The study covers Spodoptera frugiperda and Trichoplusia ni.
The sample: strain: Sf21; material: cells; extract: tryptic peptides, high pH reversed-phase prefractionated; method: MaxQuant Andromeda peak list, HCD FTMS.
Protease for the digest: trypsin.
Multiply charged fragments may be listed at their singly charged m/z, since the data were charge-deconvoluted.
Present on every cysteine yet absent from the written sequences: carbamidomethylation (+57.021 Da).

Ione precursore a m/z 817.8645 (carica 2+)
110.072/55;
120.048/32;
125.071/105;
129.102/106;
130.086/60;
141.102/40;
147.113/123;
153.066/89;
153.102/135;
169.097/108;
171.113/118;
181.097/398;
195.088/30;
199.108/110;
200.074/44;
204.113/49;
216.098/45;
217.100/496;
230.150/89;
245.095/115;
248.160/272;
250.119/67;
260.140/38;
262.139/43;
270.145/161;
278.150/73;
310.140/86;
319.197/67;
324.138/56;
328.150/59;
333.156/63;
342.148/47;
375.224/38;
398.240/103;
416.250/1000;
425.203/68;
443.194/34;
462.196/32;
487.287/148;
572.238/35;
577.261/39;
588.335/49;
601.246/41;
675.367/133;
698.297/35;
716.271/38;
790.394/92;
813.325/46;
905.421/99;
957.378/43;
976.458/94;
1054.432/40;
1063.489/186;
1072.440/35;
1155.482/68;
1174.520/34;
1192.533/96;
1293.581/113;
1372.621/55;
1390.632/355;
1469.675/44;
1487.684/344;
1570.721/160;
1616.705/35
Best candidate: M[+15.9949]PPTESADDSTAPATK
Confidence: 0.99
Modified residues: oxidation on M1
Precursor mass error: +0.2 ppm
Share of listed intensity explained: 82%
Bond coverage: 15 of 15
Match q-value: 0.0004
From protein: Uncharacterized protein LOC126910637 (LOC126910637, A0A9R0ETR6)
Species: Spodoptera frugiperda
Peak annotations:
110.072/55 "n/a";
120.048/32 "a1";
125.071/105 "n/a";
129.102/106 "y1-18";
130.086/60 "y1-17";
141.102/40 "int AP-28";
147.113/123 "y1";
153.066/89 "n/a";
153.102/135 "n/a";
169.097/108 "int AP";
171.113/118 "int PT-28";
181.097/398 "b2-64";
195.088/30 "n/a";
199.108/110 "int PT";
200.074/44 "n/a";
204.113/49 "n/a";
216.098/45 "n/a";
217.100/496 "a2";
230.150/89 "y2-18";
245.095/115 "b2";
248.160/272 "y2";
250.119/67 "n/a";
260.140/38 "n/a";
262.139/43 "n/a";
270.145/161 "int TAP";
278.150/73 "b3-64";
310.140/86 "int PTE-18";
319.197/67 "y3";
324.138/56 "b3-18";
328.150/59 "int PTE";
333.156/63 "n/a";
342.148/47 "b3";
375.224/38 "n/a";
398.240/103 "y4-18";
416.250/1000 "y4";
425.203/68 "int PPTE";
443.194/34 "b4";
462.196/32 "n/a";
487.287/148 "y5";
572.238/35 "b5";
577.261/39 "n/a";
588.335/49 "y6";
601.246/41 "int PTESAD";
675.367/133 "y7";
698.297/35 "n/a";
716.271/38 "n/a";
790.394/92 "y8";
813.325/46 "n/a";
905.421/99 "y9";
957.378/43 "n/a";
976.458/94 "y10";
1054.432/40 "n/a";
1063.489/186 "y11";
1072.440/35 "n/a";
1155.482/68 "b12-64";
1174.520/34 "y12-18";
1192.533/96 "y12";
1293.581/113 "y13";
1372.621/55 "y14-18";
1390.632/355 "y14";
1469.675/44 "y15-18";
1487.684/344 "y15";
1570.721/160 "n/a";
1616.705/35 "n/a"